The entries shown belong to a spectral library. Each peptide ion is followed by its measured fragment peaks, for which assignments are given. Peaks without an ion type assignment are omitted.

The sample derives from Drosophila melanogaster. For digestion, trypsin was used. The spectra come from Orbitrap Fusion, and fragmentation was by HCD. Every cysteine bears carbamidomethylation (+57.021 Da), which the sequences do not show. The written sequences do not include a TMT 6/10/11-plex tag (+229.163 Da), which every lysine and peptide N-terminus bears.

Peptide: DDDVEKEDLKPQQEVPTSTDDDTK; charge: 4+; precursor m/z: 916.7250
230.169   871 <intact tag>, 376.275   383 <y1>, 477.323   662 <y2>, 575.250   369 <b3>, 625.685   115 <b10(3+)>, 700.718   209 <b12(3+)>
702.847   631 <b8(2+)>, 707.378   237 <y4>, 743.405   328 <b13(3+)>, 786.418   999 <b14(3+)>, 819.439   188 <b15(3+)>, 822.402   211 <y5>
923.449   268 <y6>, 938.020   441 <b10(2+)>, 1111.526   201 <y8>, 1179.123   356 <b14(2+)>, 1208.580   782 <y9>
Chance of being right: 99%

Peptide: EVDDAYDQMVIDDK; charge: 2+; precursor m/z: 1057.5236
136.076   81 <imm Y>, 230.169   999 <intact tag>, 244.093   50 <int. DQ>, 331.217   217 <a1>, 359.212   423 <b1>, 376.275   763 <y1>
430.286   70 <a2>, 458.282   173 <b2>, 491.303   517 <y2>, 573.309   466 <b3>, 606.330   265 <y3>, 688.335   908 <b4>
719.416   306 <y4>, 759.372   409 <b5>, 818.483   228 <y5>, 894.444   69 <a6>, 922.436   127 <b6>, 949.523   188 <y6>
1019.454   50 <b7-H2O>, 1037.462   623 <b7>, 1059.574   51 <y7-H2O>, 1060.556   103 <y7-NH3>, 1077.581   125 <y7>, 1137.526   93 <a8>
1165.520   357 <b8>, 1192.610   139 <y8>, 1268.564   64 <a9>, 1296.557   276 <b9>, 1355.670   90 <y9>, 1395.625   143 <b10>
1426.708   119 <y10>, 1508.716   62 <b11>, 1541.728   68 <y11>, 1623.741   65 <b12>, 1738.771   84 <b13>
Chance of being right: 99%

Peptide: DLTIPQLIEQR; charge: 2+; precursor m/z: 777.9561
112.087   91 <imm R-NH3>, 158.092   179 <y1-NH3>, 175.119   901 <y1>, 198.123   93 <int. PQ-CO>, 226.118   423 <int. PQ>, 230.170   587 <intact tag>
303.177   662 <y2>, 339.202   451 <int. IPQ>, 345.196   907 <b1>, 430.287   127 <a2>, 452.286   134 <int. IPQL>, 458.281   396 <b2>
541.319   185 <b3-H2O>, 559.328   856 <b3>, 581.328   135 <int. PQLIE>, 644.418   125 <a4>, 654.402   189 <b4-H2O>, 672.412   827 <b4>
866.472   134 <y7-NH3>, 883.497   999 <y7>, 897.521   270 <b6>, 996.582   157 <y8>, 1010.608   145 <b7>, 1097.630   268 <y9>
1210.712   457 <y10>
Chance of being right: 99%

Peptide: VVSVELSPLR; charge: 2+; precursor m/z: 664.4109
112.087   73 <imm R-NH3>, 158.092   122 <y1-NH3>, 175.119   797 <y1>, 183.149   227 <int. PL-CO>, 185.092   53 <int. SP>, 187.107   55 <int. VS>
211.144   164 <int. PL>, 229.118   36 <int. VE>, 230.169   929 <intact tag>, 271.176   119 <y2-NH3>, 298.175   50 <int. LSP>, 301.243   461 <a1>
316.150   62 <int. SVE>, 329.238   608 <b1>, 368.228   586 <y3-NH3>, 385.255   211 <y3>, 400.311   61 <a2>, 415.218   61 <int. VSVE>
428.307   282 <b2>, 429.234   36 <int. SVEL>, 455.261   152 <y4-NH3>, 472.287   139 <y4>, 497.328   72 <b3-H2O>, 515.339   342 <b3>
585.371   443 <y5>, 586.412   77 <a4>, 596.396   98 <b4-H2O>, 614.407   335 <b4>, 655.405   102 <p-H2O(2+)>, 714.413   116 <y6>
715.455   103 <a5>, 743.449   999 <b5>, 813.481   118 <y7>, 828.539   46 <a6>, 856.533   371 <b6>, 900.513   489 <y8>
915.570   67 <a7>, 925.554   220 <b7-H2O>, 943.565   390 <b7>, 981.573   56 <y9-H2O>, 999.581   854 <y9>, 1153.692   42 <b9>
Chance of being right: 99%

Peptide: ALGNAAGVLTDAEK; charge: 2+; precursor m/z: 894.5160
230.170   999 <intact tag>, 273.212   177 <a1>, 301.207   532 <b1>, 376.275   325 <y1>, 414.292   328 <b2>, 505.319   145 <y2>
576.356   313 <y3>, 585.356   189 <b4>, 883.519   164 <b8>, 884.525   184 <b8+i>
Chance of being right: 99%